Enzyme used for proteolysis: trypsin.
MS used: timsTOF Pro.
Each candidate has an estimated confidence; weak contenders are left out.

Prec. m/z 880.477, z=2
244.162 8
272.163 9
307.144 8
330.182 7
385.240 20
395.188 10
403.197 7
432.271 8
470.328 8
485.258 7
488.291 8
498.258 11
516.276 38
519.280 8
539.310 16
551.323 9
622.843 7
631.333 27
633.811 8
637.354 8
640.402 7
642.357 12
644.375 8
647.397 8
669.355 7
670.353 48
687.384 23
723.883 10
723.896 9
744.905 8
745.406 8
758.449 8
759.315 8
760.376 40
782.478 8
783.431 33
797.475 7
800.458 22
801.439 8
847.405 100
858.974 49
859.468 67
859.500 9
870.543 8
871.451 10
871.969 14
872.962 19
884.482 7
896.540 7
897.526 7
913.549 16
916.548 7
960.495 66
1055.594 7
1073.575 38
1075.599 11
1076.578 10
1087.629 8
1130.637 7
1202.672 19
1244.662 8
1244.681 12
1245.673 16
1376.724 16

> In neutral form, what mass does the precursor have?
The neutral mass is 1758.939 Da, from (m/z − 1.00728) × 2.

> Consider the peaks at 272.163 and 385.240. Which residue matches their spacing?
The step is 113.077; leucine or isoleucine (L/I) has residue mass 113.084 and matches it.

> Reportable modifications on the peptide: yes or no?
The answer is yes: carbamylation on K6.

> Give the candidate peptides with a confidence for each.
TGLLMK[Carbamyl]LLSEQQEVK
Posterior probability: 0.90
Alternatives: none in contention

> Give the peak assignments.
631.333	y5
760.376	y6
847.405	y7
960.495	y8
1073.575	y9
1244.681	y10
622.843	y10++
744.905	y12++
801.439	y13++
272.163	b3
385.240	b4
516.276	b5
687.384	b6
800.458	b7
913.549	b8
485.258	y4-H2O
670.353	b6-NH3
783.431	b7-NH3
896.540	b8-NH3
244.162	a3
871.969	p-NH3++
745.406	y12++ isotope